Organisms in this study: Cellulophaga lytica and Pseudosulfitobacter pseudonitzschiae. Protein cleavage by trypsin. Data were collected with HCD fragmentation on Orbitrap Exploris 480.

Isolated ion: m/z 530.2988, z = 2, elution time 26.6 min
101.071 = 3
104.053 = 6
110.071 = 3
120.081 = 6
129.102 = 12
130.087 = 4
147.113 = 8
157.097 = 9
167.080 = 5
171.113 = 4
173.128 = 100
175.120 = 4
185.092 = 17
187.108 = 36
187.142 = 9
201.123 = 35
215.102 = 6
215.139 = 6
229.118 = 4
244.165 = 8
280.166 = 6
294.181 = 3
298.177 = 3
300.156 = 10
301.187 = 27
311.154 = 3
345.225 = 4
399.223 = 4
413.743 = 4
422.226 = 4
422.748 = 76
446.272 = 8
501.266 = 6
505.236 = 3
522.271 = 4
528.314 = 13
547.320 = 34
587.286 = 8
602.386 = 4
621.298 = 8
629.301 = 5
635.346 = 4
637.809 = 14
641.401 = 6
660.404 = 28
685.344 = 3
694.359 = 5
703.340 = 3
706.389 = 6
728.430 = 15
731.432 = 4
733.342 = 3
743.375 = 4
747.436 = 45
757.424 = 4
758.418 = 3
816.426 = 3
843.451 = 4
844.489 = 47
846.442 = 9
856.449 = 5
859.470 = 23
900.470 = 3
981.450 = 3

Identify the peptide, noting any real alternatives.
TVMSIGGLPGK [highly likely]

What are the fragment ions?
104.05 is imm. M, 129.10 is y1-H2O, 130.09 is y1-NH3, 147.11 is y1, 173.13 is a2, 187.11 is y2-NH3, 201.12 is b2, 301.19 is y3, 528.31 is y6, 641.40 is y7, 728.43 is y8, 859.47 is y9
Probable co-eluting peptide: DVPSITTGLR (2+, m/z 529.80): 175.12 is y1, 215.10 is b2, 345.23 is y3, 446.27 is y4, 547.32 is y5, 660.40 is y6, 747.44 is y7, 844.49 is y8